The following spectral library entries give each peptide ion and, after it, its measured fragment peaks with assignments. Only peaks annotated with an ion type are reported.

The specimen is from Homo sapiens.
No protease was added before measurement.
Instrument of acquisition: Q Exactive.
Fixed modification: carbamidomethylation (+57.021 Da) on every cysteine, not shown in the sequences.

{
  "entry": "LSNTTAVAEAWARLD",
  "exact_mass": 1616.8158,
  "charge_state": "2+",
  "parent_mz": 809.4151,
  "mz_values": [173.129, 198.088, 201.124, 216.098, 285.121, 303.130, 371.191, 403.230, 416.213, 474.268, 499.250, 570.292, 660.347, 670.339, 731.386, 758.405, 860.424, 931.463, 1030.534, 1101.572, 1202.615],
  "intensity_values": [5, 4, 8, 10, 10, 5, 5, 9, 3, 15, 6, 7, 26, 3, 32, 11, 38, 100, 70, 63, 41],
  "annotation": ["a2", "NT-H2O internal", "b2", "NT internal", "SNT-H2O internal", "SNT internal", "AVAE internal", "y3", "b4", "y4", "b5-H2O", "b6-H2O", "y5", "b7-NH3", "y6", "b8", "y7", "y8", "y9", "y10", "y11"]
}
Match confidence: very high

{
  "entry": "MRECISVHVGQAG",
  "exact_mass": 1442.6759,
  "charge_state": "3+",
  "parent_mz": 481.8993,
  "mz_values": [101.070, 104.053, 110.072, 147.076, 209.139, 237.135, 271.123, 285.156, 288.151, 289.116, 294.157, 324.166, 389.173, 422.213, 423.234, 549.229, 577.222, 662.306, 676.316, 690.299, 737.355, 754.387, 777.338, 876.404, 985.468, 1013.457, 1112.531, 1169.554, 1269.624, 1297.611, 1368.636],
  "intensity_values": [4, 2, 35, 19, 1, 6, 1, 1, 1, 2, 1, 6, 2, 4, 6, 2, 25, 14, 2, 2, 3, 2, 3, 36, 23, 100, 38, 45, 33, 76, 4],
  "annotation": ["immonium Q", "immonium M", "immonium H", "y2", "VH-CO internal", "VH internal", "b2-NH3", "VGQ internal", "b2", "b4++", "HVG internal", "SVH internal", "b6++", "HVGQ internal", "SVHV internal", "a4", "b4", "a5", "b12-NH3++", "b5", "y8-NH3", "y8", "b6", "b7", "a8", "b8", "b9", "b10", "a11", "b11", "b12"]
}
Match confidence: very high